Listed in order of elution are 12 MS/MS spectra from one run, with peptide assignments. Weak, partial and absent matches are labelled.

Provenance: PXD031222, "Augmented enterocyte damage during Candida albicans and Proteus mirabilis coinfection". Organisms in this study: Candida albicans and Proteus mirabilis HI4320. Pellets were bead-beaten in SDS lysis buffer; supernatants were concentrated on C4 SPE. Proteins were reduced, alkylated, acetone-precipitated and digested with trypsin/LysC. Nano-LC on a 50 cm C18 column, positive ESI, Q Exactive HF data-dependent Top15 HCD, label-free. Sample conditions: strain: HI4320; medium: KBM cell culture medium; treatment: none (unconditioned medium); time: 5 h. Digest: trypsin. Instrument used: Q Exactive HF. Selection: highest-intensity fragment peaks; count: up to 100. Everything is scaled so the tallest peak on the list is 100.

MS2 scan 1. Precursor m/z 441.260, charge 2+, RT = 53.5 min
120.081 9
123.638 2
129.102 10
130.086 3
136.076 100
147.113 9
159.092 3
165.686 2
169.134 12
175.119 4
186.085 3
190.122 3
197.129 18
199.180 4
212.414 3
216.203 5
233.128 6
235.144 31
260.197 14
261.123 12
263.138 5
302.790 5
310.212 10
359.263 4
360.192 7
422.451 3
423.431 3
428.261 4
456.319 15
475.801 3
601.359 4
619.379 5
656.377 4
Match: YVYPVLK
Confidence: very high, 99%
Chemical formula: C45H68N8O10
Species: Proteus mirabilis
Interpreted peaks: y1 = 147.113 | y2 = 260.197 | y3 = 359.263 | y4 = 456.319 | y5 = 619.379 | b2 = 263.138 | y1-H2O = 129.102 | y1-NH3 = 130.086 | a2 = 235.144 | internal PV-CO = 169.134 | internal PV = 197.129 | internal YP-CO = 233.128 | internal YP = 261.123 | internal PVL = 310.212 | internal VYP = 360.192 | Y immonium = 136.076

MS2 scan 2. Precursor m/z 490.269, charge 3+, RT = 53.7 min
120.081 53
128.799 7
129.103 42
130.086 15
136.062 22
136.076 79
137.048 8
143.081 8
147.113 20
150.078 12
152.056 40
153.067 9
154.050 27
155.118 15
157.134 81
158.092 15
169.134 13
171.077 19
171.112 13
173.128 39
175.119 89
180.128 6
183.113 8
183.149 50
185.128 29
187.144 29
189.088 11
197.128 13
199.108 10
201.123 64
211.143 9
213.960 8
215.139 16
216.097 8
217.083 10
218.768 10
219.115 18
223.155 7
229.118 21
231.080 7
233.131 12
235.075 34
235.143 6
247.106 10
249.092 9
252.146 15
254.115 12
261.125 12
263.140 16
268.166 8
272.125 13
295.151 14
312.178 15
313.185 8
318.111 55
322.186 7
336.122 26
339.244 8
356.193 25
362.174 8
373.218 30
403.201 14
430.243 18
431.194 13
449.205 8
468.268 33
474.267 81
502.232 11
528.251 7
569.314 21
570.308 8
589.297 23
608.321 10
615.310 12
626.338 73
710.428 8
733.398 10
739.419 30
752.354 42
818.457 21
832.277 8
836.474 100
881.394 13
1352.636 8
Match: ALSM[+15.9949]TIPLGTGVHR
Confidence: very high, 99%
Chemical formula: C63H109N19O19S
Species: Proteus mirabilis
Interpreted peaks: y1 = 175.119 | y2 = 312.178 | y4 = 468.268 | y5 = 569.314 | y6 = 626.338 | y7 = 739.419 | y8 = 836.474 | b2 = 185.128 | y1-NH3 = 158.092 | y2-NH3 = 295.151 | y6-H2O = 608.321 | y8-H2O = 818.457 | b5-H2O = 502.232 | a2 = 157.134 | internal GTG = 216.097 | internal PLG = 268.166 | internal SM[+15.9949]T-H2O = 318.111 | internal SM[+15.9949]T = 336.122 | internal M[+15.9949]TI = 362.174 | internal LSM[+15.9949]T = 449.205

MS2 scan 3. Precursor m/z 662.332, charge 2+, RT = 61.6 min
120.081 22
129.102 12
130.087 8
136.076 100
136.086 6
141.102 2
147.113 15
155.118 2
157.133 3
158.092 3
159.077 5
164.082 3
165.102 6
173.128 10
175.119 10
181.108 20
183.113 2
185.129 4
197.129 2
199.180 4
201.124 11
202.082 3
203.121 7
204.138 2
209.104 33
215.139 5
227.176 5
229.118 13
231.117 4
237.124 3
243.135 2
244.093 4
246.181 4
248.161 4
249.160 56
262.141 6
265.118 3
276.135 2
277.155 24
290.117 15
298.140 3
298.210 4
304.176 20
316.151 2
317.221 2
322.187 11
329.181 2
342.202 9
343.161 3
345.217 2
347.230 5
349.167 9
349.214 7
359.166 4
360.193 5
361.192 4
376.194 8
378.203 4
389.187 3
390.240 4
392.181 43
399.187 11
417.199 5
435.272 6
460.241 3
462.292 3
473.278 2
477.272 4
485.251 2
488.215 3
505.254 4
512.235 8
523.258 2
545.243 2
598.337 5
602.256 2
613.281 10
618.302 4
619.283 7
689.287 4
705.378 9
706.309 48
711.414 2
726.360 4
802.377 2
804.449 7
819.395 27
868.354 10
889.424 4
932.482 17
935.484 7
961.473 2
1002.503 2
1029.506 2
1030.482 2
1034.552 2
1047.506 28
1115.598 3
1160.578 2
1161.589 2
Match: YLDLISNENSR
Confidence: high, 90%
Chemical formula: C56H90N16O21
Interpreted peaks: y1 = 175.119 | y3 = 376.194 | y5 = 619.283 | y6 = 706.309 | y7 = 819.395 | y8 = 932.482 | y9 = 1047.506 | b2 = 277.155 | b3 = 392.181 | b6 = 705.378 | y1-NH3 = 158.092 | y3-NH3 = 359.166 | y5-NH3 = 602.256 | y6-NH3 = 689.287 | y9-NH3 = 1030.482 | a2 = 249.160 | internal IS-CO = 173.128 | internal IS-H2O = 183.113 | internal LI-CO = 199.180 | internal IS = 201.124 | internal SN = 202.082 | internal LI = 227.176 | internal LD = 229.118 | internal NE = 244.093 | internal LDL = 342.202 | Y immonium = 136.076

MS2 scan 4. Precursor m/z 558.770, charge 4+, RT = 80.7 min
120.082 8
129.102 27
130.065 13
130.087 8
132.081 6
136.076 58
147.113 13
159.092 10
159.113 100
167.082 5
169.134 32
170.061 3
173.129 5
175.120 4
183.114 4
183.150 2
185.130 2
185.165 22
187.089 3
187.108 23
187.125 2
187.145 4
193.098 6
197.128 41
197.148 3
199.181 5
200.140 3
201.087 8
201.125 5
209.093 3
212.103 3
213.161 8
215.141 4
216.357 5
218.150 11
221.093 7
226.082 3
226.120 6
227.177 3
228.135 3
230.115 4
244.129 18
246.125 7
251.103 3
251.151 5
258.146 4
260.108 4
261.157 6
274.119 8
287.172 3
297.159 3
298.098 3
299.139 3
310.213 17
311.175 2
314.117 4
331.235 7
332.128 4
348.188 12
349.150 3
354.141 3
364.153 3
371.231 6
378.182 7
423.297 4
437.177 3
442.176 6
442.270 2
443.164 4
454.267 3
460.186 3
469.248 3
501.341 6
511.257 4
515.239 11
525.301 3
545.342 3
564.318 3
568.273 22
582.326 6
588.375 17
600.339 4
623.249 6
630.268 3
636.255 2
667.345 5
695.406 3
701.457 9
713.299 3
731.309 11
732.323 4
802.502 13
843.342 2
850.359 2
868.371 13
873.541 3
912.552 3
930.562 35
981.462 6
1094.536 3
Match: QMAEYYGVPVILHTDHC[+57.0215]AK
Confidence: very high, 99%
Chemical formula: C99H150N26O29S2
Species: Proteus mirabilis
Interpreted peaks: y1 = 147.113 | y2 = 218.150 | y3 = 378.182 | y4 = 515.239 | y5 = 630.268 | y6 = 731.309 | y7 = 868.371 | y8 = 981.462 | y9 = 1094.536 | b2 = 260.108 | b4 = 460.186 | b5 = 623.249 | b7 = 843.342 | y1-H2O = 129.102 | y1-NH3 = 130.087 | y2-H2O = 200.140 | y2-NH3 = 201.125 | y6-H2O = 713.299 | y7-H2O = 850.359 | b3-NH3 = 314.117 | b4-H2O = 442.176 | b4-NH3 = 443.164 | internal PVI = 310.213 | internal MAE = 332.128 | internal HTD = 354.141 | internal AEY = 364.153 | internal PVIL = 423.297 | Y immonium = 136.076

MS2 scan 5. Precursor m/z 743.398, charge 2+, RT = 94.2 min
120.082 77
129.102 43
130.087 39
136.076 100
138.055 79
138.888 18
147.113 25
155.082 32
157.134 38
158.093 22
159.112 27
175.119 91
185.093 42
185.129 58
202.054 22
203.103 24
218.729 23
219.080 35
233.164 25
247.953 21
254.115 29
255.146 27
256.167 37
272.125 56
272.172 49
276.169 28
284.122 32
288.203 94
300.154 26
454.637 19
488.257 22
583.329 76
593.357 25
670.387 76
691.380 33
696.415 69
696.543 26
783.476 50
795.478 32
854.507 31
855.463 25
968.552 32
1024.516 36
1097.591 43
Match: TTSVENALGIEVPR
Confidence: very high, 99%
Chemical formula: C63H108N18O23
Species: Proteus mirabilis
Interpreted peaks: y1 = 175.119 | y2 = 272.172 | y6 = 670.387 | y7 = 783.476 | y8 = 854.507 | y9 = 968.552 | y10 = 1097.591 | b2 = 203.103 | y1-NH3 = 158.093 | y2-NH3 = 255.146 | b2-H2O = 185.093 | b3-H2O = 272.125 | internal GIE = 300.154

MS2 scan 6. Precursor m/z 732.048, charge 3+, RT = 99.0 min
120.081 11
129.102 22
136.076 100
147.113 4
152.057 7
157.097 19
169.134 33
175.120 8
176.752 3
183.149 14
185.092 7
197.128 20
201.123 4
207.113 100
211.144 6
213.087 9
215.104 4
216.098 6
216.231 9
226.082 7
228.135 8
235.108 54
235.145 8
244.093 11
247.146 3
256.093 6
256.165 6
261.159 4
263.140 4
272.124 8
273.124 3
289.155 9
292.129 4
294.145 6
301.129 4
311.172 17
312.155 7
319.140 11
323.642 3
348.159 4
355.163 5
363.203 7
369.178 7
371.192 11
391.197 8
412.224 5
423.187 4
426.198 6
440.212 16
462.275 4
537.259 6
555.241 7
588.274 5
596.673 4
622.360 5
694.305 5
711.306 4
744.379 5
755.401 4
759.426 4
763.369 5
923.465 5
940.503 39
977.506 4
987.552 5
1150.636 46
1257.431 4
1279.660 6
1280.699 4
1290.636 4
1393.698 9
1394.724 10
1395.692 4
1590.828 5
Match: AYVGVDPVNEPIPVRPTAHY
Confidence: high, 90%
Chemical formula: C101H152N26O29
Species: Proteus mirabilis
Interpreted peaks: y2 = 319.140 | y5 = 588.274 | y6 = 744.379 | y8 = 940.503 | y10 = 1150.636 | b2 = 235.108 | b4 = 391.197 | y2-H2O = 301.129 | y8-NH3 = 923.465 | a2 = 207.113 | a4 = 363.203 | internal VG-CO = 129.102 | internal VG = 157.097 | internal PV-CO = 169.134 | internal PI-CO = 183.149 | internal DP-CO = 185.092 | internal PV = 197.128 | internal PI = 211.144 | internal DP = 213.087 | internal VD = 215.104 | internal NE-CO = 216.098 | internal NE-H2O = 226.082 | internal YV-CO = 235.145 | internal NE = 244.093 | internal VGV = 256.165 | internal YV = 263.140 | internal GVD = 272.124 | internal PVN = 311.172 | internal VDP = 312.155 | internal GVDP = 369.178 | internal VGVD = 371.192 | internal DPVN = 426.198 | internal PVNE = 440.212 | Y immonium = 136.076

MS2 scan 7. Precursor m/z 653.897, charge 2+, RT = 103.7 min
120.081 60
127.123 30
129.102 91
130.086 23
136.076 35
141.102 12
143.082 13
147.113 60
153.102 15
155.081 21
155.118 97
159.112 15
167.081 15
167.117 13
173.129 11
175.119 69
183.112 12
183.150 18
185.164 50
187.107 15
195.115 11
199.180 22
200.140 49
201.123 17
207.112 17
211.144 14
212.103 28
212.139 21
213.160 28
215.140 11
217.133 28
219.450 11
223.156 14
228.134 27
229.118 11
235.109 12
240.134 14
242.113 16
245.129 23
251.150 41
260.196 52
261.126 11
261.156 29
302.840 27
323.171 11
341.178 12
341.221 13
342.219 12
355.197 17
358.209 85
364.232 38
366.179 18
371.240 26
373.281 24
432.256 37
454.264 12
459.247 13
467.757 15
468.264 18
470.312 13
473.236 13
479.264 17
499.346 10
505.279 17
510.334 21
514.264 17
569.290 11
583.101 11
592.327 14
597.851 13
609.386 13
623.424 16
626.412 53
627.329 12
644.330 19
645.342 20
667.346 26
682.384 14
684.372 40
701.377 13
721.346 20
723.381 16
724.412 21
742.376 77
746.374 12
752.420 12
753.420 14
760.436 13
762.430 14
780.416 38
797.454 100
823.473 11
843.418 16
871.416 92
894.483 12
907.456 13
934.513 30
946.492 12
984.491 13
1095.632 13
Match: [+26.0157]-KGPFIDLHLLK
Confidence: low, 40%
Other contenders: none of these [low, 60%]
Interpreted peaks: y1 = 147.113 | y2 = 260.196 | y3 = 373.281 | y4 = 510.334 | y5 = 623.424 | b1 = 155.118 | b2 = 212.139 | b6 = 684.372 | b7 = 797.454 | b8 = 934.513 | b8++ = 467.757 | y1-H2O = 129.102 | y1-NH3 = 130.086 | b2-NH3 = 195.115 | b6-NH3 = 667.346 | b8-NH3++ = 459.247 | a1 = 127.123 | internal PFI = 358.209 | internal LHL = 364.232 | internal DLH = 366.179 | internal PFID = 473.236 | internal IDLH = 479.264 | internal PFIDLH = 723.381 | F immonium = 120.081

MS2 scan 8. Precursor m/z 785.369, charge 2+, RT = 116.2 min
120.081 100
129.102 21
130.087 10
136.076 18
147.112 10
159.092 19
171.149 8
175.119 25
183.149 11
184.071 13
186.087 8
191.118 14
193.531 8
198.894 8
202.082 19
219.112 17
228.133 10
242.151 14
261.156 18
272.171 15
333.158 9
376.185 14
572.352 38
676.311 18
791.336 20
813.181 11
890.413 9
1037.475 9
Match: FANSLFVN[+0.9840]NWDNK
Confidence: high, 95%
Other contenders: FANSLFVNN[+0.9840]WDNK [very low, 5%]
The doubt is over which residue is modified.
Chemical formula: C72H100N18O22
Species: Proteus mirabilis
Interpreted peaks (top candidate): y1 = 147.112 | y2 = 261.156 | y3 = 376.185 | y5 = 676.311 | y6 = 791.336 | y7 = 890.413 | y8 = 1037.475 | b2 = 219.112 | b3 = 333.158 | y1-H2O = 129.102 | y1-NH3 = 130.087 | a2 = 191.118 | internal NS-H2O = 184.071 | internal AN = 186.087 | internal NS = 202.082 | F immonium = 120.081 | W immonium = 159.092

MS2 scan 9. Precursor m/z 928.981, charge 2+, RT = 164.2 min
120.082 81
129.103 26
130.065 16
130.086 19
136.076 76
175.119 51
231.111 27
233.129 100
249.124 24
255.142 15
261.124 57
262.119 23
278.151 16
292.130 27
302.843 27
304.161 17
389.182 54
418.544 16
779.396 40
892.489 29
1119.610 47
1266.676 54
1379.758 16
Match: TTPYQFGGIITNLFER
Confidence: high, 90%
Chemical formula: C86H129N21O25
Species: Proteus mirabilis
Interpreted peaks: y1 = 175.119 | y2 = 304.161 | y6 = 779.396 | y7 = 892.489 | y10 = 1119.610 | y11 = 1266.676 | internal PY-CO = 233.129 | internal PY = 261.124 | internal FGG = 262.119 | internal YQ = 292.130 | internal PYQ = 389.182 | F immonium = 120.082 | Y immonium = 136.076

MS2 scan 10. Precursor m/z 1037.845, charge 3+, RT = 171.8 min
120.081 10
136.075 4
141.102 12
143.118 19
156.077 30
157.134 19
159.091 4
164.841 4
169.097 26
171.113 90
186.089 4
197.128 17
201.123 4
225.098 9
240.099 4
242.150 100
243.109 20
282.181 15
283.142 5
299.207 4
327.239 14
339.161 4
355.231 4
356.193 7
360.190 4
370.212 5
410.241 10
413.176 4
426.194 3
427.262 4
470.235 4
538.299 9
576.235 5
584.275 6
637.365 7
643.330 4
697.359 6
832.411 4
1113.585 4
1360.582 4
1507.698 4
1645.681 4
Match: VAAIPALQQVSEFIHFAC[+57.0215]TSEDINNLSH
Confidence: high, 90%
Chemical formula: C137H211N37O44S
Species: Proteus mirabilis
Interpreted peaks: y1 = 156.077 | y2 = 243.109 | y3 = 356.193 | y4 = 470.235 | y5 = 584.275 | y6 = 697.359 | y12 = 1360.582 | b2 = 171.113 | b3 = 242.150 | b4 = 355.231 | y2-H2O = 225.098 | a2 = 143.118 | a4 = 327.239 | internal PA-CO = 141.102 | internal PA = 169.097 | internal LS = 201.123 | internal AIP = 282.181 | internal PALQ = 410.241 | internal PALQQ = 538.299 | internal PALQQV = 637.365 | F immonium = 120.081

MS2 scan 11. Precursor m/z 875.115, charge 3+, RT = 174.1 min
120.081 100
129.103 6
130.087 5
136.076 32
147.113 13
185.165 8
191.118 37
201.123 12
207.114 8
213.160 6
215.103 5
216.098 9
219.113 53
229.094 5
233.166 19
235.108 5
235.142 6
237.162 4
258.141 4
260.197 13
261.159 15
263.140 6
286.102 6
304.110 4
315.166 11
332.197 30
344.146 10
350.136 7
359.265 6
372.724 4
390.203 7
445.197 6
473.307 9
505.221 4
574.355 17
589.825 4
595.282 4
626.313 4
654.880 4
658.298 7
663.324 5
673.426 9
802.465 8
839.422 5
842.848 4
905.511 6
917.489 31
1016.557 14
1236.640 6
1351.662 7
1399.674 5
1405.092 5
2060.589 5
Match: YAM[+15.9949]NTQSPLVNASNKWQISNVIK picked at isotope +1
Confidence: very low, 35%
Other contenders: YAM[+15.9949]NTQSPLVNASNKWQ[+0.9840]ISNVIK [very low, 30%]; YAMNTQSPLVNASNKW[+15.9949]QISNVIK picked at isotope +1 [very low, 5%]; YAM[+15.9949]N[+0.9840]TQSPLVNASNKWQISNVIK [very low, 5%]; none of these [very low, 25%]
Interpreted peaks (top candidate): y1 = 147.113 | y2 = 260.197 | y3 = 359.265 | y4 = 473.307 | y4++ = 237.162 | y6 = 673.426 | b2 = 235.108 | y1-H2O = 129.103 | y1-NH3 = 130.087 | a2 = 207.114 | Y immonium = 136.076

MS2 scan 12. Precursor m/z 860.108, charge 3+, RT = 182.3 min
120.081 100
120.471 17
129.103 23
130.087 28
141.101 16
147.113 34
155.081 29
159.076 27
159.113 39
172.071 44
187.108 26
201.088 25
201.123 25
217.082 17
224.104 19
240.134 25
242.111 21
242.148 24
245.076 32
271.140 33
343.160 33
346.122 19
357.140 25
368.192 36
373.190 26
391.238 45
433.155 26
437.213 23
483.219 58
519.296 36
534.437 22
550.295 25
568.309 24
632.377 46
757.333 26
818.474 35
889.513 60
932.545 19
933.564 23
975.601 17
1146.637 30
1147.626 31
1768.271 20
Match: ASTDEPGVNDLFSVGTVASVLQMLK
Confidence: high, 90%
Chemical formula: C112H184N28O39S
Species: Proteus mirabilis
Interpreted peaks: y1 = 147.113 | y3 = 391.238 | y4 = 519.296 | y5 = 632.377 | y7 = 818.474 | y8 = 889.513 | y11 = 1146.637 | b2 = 159.076 | b8 = 757.333 | y1-H2O = 129.103 | y1-NH3 = 130.087 | b3-H2O = 242.111 | b4-H2O = 357.140 | internal GVN = 271.140 | internal NDL = 343.160 | internal TDE = 346.122 | internal PGVN = 368.192 | internal LQM = 373.190 | internal STDE = 433.155 | internal PGVND = 483.219 | F immonium = 120.081